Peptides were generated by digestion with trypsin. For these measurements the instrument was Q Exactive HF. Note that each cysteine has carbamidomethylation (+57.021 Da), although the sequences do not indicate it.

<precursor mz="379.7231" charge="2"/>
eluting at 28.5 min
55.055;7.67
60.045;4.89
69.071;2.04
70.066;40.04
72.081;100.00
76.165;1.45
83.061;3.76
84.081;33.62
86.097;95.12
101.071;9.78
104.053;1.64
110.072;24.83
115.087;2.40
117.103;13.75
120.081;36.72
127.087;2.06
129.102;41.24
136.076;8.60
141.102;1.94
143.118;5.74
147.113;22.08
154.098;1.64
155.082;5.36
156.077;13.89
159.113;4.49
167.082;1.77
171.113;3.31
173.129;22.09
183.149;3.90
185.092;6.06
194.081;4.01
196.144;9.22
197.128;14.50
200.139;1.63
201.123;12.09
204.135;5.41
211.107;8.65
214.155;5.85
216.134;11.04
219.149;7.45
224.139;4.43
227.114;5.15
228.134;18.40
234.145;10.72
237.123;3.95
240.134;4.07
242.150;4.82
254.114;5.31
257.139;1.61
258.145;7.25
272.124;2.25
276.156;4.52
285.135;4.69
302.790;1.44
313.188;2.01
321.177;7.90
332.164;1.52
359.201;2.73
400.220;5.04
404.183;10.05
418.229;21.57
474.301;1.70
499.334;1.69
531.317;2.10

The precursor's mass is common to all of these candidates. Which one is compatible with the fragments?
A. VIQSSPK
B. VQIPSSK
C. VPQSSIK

Pick B, VQIPSSK. Matched b and y ions by option: 2 for A, 6 for B and 2 for C.

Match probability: 0.85
Runners-up: LNISPSK (0.05)
Fragment assignments for the first candidate:
60.045	S immonium
70.066	P immonium
72.081	V immonium
84.081	K-NH3 immonium
86.097	L/I immonium
101.071	Q immonium
129.102	y1-H2O
147.113	y1
167.082	PS-H2O internal
185.092	PS internal
200.139	a2
211.107	b2-NH3
214.155	QI-CO internal
216.134	y2-H2O
228.134	b2
234.145	y2
242.150	QI internal
254.114	PSS-H2O internal
272.124	PSS internal
321.177	y3
400.220	y4-H2O
418.229	y4
531.317	y5